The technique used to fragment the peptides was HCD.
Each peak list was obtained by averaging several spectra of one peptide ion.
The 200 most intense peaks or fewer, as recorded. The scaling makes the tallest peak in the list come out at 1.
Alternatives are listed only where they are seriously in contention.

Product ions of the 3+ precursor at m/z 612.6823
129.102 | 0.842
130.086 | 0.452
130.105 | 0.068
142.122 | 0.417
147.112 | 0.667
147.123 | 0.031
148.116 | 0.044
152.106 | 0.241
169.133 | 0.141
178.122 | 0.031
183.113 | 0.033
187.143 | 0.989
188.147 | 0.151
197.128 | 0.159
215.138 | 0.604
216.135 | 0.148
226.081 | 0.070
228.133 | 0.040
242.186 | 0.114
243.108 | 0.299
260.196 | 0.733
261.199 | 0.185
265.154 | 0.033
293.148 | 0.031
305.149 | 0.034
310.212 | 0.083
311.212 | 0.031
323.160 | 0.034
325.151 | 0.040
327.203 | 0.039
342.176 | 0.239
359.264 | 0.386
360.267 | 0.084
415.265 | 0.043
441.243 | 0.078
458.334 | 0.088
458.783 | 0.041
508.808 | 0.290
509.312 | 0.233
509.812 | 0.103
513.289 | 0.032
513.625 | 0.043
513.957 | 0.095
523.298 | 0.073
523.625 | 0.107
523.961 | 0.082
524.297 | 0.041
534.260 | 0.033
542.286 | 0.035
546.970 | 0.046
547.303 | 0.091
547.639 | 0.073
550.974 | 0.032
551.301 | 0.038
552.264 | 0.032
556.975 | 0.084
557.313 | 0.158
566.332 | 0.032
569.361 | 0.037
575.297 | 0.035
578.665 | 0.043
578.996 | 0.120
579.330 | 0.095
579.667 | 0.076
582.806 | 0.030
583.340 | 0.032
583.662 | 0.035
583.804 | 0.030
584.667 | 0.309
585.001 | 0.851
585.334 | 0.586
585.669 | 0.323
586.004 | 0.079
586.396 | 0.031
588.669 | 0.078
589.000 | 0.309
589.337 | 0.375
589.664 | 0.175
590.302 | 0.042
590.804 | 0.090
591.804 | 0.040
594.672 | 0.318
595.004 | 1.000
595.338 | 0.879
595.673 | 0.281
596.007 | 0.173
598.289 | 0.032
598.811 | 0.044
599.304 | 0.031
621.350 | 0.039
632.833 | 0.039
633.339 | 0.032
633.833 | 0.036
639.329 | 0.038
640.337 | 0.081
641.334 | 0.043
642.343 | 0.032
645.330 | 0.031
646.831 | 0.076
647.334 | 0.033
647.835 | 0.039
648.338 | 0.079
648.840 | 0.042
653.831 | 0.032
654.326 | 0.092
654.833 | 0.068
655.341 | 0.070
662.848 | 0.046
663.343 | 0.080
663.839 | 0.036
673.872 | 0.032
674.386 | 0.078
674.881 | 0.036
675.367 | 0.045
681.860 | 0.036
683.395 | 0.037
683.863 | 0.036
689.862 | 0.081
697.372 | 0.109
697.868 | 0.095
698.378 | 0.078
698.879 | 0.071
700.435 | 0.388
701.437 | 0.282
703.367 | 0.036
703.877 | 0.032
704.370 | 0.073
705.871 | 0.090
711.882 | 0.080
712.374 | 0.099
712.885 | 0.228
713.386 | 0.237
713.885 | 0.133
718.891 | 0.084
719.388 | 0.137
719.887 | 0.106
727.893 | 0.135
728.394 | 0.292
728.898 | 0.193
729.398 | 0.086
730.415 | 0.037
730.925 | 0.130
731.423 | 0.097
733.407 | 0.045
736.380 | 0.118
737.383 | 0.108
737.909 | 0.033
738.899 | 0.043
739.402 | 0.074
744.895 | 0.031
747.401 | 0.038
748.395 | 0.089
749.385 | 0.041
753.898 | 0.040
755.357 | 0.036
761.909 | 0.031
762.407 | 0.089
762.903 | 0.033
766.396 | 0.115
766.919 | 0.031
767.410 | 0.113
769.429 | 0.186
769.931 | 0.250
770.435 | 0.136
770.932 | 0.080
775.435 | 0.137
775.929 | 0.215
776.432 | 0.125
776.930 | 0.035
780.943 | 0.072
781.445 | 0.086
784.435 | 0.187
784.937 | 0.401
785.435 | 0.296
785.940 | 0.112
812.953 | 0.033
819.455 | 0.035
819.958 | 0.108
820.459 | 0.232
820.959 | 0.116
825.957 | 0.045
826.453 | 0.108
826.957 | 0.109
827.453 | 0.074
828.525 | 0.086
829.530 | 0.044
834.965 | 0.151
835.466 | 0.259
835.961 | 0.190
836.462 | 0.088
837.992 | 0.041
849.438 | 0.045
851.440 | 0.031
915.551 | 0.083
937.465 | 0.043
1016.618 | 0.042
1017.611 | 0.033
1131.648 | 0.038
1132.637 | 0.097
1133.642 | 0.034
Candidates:
1. LTISK[Hex]DTSKNQVVLK	very high
Bond coverage: 12 of 14
Annotated peaks:
m/z 129.10: y1-H2O
m/z 130.09: y1-NH3
m/z 130.11: y1-H2O M+1
m/z 147.11: y1
m/z 148.12: y1 M+1
m/z 187.14: a2
m/z 188.15: a2 M+1
m/z 197.13: b2-H2O
m/z 215.14: b2
m/z 242.19: y2-H2O
m/z 260.20: y2
m/z 261.20: y2 M+1
m/z 310.21: b3-H2O
m/z 311.21: b3-H2O M+1
m/z 327.20: QVV internal
m/z 342.18: NQV internal
m/z 359.26: y3
m/z 360.27: y3 M+1
m/z 415.27: b4
m/z 441.24: NQVV internal
m/z 458.33: y4
m/z 508.81: y9²⁺
m/z 509.31: y9²⁺ M+1
m/z 509.81: y9²⁺ M+2
m/z 557.31: y10-H2O²⁺
m/z 566.33: y10²⁺
m/z 569.36: y5-NH3
m/z 586.40: y5
m/z 683.40: y6-NH3
m/z 689.86: b11²⁺
m/z 700.44: y6
m/z 701.44: y6 M+1
m/z 739.40: b12²⁺
m/z 828.53: y7
m/z 829.53: y7 M+1
m/z 915.55: y8
m/z 1016.62: y9
m/z 1017.61: y9 M+1
m/z 1131.65: y10